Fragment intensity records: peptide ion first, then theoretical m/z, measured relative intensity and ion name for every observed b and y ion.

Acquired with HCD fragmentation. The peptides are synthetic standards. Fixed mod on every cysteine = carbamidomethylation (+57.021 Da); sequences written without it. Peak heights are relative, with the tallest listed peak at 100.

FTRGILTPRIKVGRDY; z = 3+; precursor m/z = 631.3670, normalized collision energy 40
182.081 45 y(1)
249.123 29 b(2)
297.108 24 y(2)
395.235 11 b(7)(2+)
405.224 33 b(3)
503.793 8 y(8)(2+)
510.231 40 y(4)
521.811 62 b(9)(2+)
552.320 31 y(9)(2+)
575.330 71 b(5)
602.844 13 y(10)(2+)
609.299 57 y(5)
642.401 37 b(11)(2+)
659.385 39 y(11)(2+)
688.414 66 b(6)
715.928 12 y(12)(2+)
737.394 66 y(6)
744.438 100 y(13)(2+)
789.462 61 b(7)

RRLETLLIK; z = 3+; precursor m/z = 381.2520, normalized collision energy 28
147.113 18 y(1)
157.108 1 b(2)(2+)
187.144 1 y(3)(2+)
213.650 1 b(3)(2+)
260.197 4 y(2)
278.172 2 b(4)(2+)
294.210 1 y(5)(2+)
313.210 1 b(2)
328.696 6 b(5)(2+)
373.281 1 y(3)
385.238 42 b(6)(2+)
441.780 100 b(7)(2+)
486.365 1 y(4)
498.322 20 b(8)(2+)
555.336 1 b(4)
587.413 1 y(5)
656.384 1 b(5)
716.455 1 y(6)
769.468 4 b(6)
882.552 6 b(7)

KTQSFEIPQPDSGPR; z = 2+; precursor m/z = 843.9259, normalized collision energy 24
230.150 3 b(2)
358.208 3 b(3)
416.225 25 y(4)
592.309 7 b(5)
628.305 14 y(6)
721.352 10 b(6)
729.355 2 y(13)(2+)
756.363 2 y(7)
779.878 3 y(14)(2+)
834.436 58 b(7)
853.416 100 y(8)
966.500 19 y(9)
1059.547 7 b(9)
1095.543 16 y(10)
1242.611 8 y(11)
1271.627 14 b(11)
1329.643 14 y(12)
1457.702 5 y(13)
1558.750 4 y(14)

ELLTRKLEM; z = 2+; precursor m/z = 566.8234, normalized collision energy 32
150.058 24 y(1)
243.134 50 b(2)
279.101 9 y(2)
356.218 3 b(3)
371.235 10 b(6)(2+)
389.218 3 y(6)(2+)
392.185 2 y(3)
427.777 17 b(7)(2+)
445.760 35 y(7)(2+)
492.298 45 b(8)(2+)
502.302 28 y(8)(2+)
520.280 6 y(4)
613.367 7 b(5)
676.381 13 y(5)
741.462 50 b(6)
777.429 63 y(6)
854.546 23 b(7)
890.513 100 y(7)
983.588 11 b(8)
1003.597 6 y(8)

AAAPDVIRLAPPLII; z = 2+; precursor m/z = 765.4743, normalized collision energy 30
132.102 2 y(1)
143.081 9 b(2)
214.119 6 b(3)
245.186 21 y(2)
311.171 1 b(4)
426.198 1 b(5)
454.272 3 b(9)(2+)
455.323 6 y(4)
489.790 6 b(10)(2+)
525.267 2 b(6)
538.317 15 b(11)(2+)
552.376 81 y(5)
586.843 21 b(12)(2+)
623.413 2 y(6)
643.385 13 b(13)(2+)
699.927 10 b(14)(2+)
794.452 5 b(8)
892.598 3 y(8)
907.536 8 b(9)
978.573 100 b(10)
1005.682 4 y(9)
1075.626 4 b(11)
1104.750 2 y(10)
1285.763 40 b(13)
1316.830 7 y(12)
1398.847 2 b(14)

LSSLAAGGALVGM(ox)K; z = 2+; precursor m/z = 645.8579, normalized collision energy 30
147.113 22 y(1)
201.123 57 b(2)
288.155 31 b(3)
294.148 8 y(2)
351.170 51 y(3)
401.239 6 b(4)
450.238 22 y(4)
472.277 10 b(5)
543.314 4 b(6)
545.800 3 y(12)(2+)
563.322 10 y(5)
589.316 6 y(13)(2+)
634.359 9 y(6)
691.381 27 y(7)
728.394 8 b(9)
748.402 100 y(8)
819.439 100 y(9)
890.476 95 y(10)
1003.560 12 y(11)
1090.593 16 y(12)
1177.625 7 y(13)

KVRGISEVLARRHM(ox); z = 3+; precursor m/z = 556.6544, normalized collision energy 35
166.053 100 y(1)
228.171 3 b(2)
230.110 4 y(3)(2+)
303.112 14 y(2)
384.272 6 b(3)
385.730 15 b(7)(2+)
400.221 3 y(6)(2+)
435.264 18 b(8)(2+)
449.756 26 y(7)(2+)
491.806 5 b(9)(2+)
554.377 4 b(5)
642.846 13 y(11)(2+)
683.425 45 b(12)(2+)
686.352 5 y(5)
751.955 7 b(13)(2+)
770.452 30 b(7)
869.520 6 b(8)

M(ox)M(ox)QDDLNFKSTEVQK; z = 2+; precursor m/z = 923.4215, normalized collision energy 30
275.171 47 y(2)
295.078 83 b(2)
653.191 39 b(5)
691.362 100 y(6)
776.386 40 y(13)(2+)
819.457 37 y(7)
966.525 47 y(8)
1080.568 53 y(9)
1308.679 41 y(11)
1423.706 48 y(12)
1551.765 41 y(13)

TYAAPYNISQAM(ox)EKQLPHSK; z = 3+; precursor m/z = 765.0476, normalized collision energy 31
147.113 2 y(1)
234.145 5 y(2)
265.118 91 b(2)
336.155 100 b(3)
371.204 6 y(3)
407.193 14 b(4)
468.257 51 y(4)
581.341 10 y(5)
700.354 14 y(12)(2+)
709.399 7 y(6)
756.896 11 y(13)(2+)
813.917 22 y(14)(2+)
837.494 6 y(7)
895.449 7 y(15)(2+)
943.975 95 y(16)(2+)
966.537 5 y(8)
979.494 21 y(17)(2+)
1015.012 33 y(18)(2+)
1096.544 2 y(19)(2+)
1113.572 5 y(9)
1184.609 7 y(10)
1312.668 3 y(11)
1399.700 13 y(12)
1512.784 2 y(13)

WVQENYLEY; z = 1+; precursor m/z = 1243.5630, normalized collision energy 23
414.214 11 b(3)
424.208 3 y(3)
543.256 18 b(4)
587.271 2 y(4)
657.299 28 b(5)
701.314 8 y(5)
820.362 87 b(6)
830.357 9 y(6)
933.446 83 b(7)
958.415 31 y(7)
1062.489 100 b(8)

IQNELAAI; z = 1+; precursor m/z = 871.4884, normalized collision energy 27
242.150 44 b(2)
356.193 27 b(3)
485.235 100 b(4)
598.320 27 b(5)
669.357 37 b(6)
740.394 30 b(7)

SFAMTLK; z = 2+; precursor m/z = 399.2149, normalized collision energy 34
147.113 51 y(1)
235.108 34 b(2)
260.197 51 y(2)
306.145 5 b(3)
355.699 1 y(6)(2+)
361.245 50 y(3)
492.285 31 y(4)
563.322 100 y(5)
710.391 8 y(6)